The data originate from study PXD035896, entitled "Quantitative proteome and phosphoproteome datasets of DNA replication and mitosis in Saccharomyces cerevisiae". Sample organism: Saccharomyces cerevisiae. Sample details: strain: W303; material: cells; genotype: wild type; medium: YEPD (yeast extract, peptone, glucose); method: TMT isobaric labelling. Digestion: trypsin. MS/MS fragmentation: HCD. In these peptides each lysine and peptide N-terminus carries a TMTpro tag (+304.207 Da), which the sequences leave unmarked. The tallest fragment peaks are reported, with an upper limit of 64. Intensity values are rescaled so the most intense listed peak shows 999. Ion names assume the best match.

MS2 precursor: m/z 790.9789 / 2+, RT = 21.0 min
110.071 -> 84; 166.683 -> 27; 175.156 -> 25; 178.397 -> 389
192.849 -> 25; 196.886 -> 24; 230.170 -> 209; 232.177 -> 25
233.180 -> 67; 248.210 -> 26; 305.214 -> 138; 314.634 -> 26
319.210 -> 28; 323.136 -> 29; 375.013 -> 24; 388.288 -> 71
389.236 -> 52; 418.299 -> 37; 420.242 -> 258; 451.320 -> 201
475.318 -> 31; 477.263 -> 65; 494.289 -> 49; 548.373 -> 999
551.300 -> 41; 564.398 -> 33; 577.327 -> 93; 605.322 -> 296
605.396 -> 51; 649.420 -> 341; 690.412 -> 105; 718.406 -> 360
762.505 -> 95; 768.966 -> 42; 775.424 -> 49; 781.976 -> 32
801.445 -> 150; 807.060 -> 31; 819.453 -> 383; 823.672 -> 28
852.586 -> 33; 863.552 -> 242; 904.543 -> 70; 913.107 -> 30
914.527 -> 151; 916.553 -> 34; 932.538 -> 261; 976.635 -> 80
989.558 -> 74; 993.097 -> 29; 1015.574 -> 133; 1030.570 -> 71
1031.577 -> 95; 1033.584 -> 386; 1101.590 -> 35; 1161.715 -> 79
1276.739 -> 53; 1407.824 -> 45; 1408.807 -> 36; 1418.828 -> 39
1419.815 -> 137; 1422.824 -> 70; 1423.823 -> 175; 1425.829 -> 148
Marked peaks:
305.21 intact tag
420.24 b1
451.32 y1
477.26 b2
548.37 y2
577.33 a3
605.32 b3
649.42 y3
690.41 a4
718.41 b4
762.51 y4
781.98 p-H2O++
801.45 b5-H2O
819.45 b5
863.55 y5
904.54 a6
914.53 b6-H2O
932.54 b6
976.64 y6
1015.57 b7-H2O
1033.58 b7
1161.72 y8
Top candidate: DGQITITPK
How sure: confident
Modified residues: only the fixed ones
Molecular formula: C58[13C]14H123N13[15N]4O21
Theoretical neutral mass: 1579.9431 Da
Error: +0.1 ppm
Matched intensity: 65%
Bonds covered: 8 of 8
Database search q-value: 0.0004
From protein: Valine--tRNA ligase, mitochondrial (VAS1, P07806)
Location: 541-549
Species: Saccharomyces cerevisiae
Precursor neutral mass: 1579.943 Da
Residues the ladder does not order: none